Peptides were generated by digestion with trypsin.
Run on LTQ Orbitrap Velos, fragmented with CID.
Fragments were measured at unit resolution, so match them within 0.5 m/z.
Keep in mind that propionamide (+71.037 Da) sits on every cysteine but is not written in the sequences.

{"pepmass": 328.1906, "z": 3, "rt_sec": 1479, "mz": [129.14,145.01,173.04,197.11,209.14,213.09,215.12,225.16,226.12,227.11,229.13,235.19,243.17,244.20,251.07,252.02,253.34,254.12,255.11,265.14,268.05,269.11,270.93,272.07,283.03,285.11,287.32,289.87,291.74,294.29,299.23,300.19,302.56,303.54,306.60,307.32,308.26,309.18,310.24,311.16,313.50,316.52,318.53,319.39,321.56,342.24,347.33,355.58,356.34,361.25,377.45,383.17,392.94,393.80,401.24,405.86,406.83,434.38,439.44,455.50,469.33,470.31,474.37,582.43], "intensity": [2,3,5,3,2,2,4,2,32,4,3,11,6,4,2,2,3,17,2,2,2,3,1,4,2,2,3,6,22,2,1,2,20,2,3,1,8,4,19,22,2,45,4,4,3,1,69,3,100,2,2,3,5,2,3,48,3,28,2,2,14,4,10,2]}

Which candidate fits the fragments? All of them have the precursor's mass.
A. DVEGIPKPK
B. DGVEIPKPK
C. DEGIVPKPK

Candidate B, DGVEIPKPK. For the b and y ions, the match counts are 8 for A, 11 for B and 6 for C.

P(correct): 99%
Peak labels: a2 145.01; b2 173.04; y2-H2O 226.12; y4 2+ 235.19; b3-H2O 254.12; b3 272.07; y5 2+ 291.74; y6-H2O 2+ 347.33; y6 2+ 356.34; b4 401.24; y7 2+ 405.86; y8 2+ 434.38; y4 469.33; y4 isotope 470.31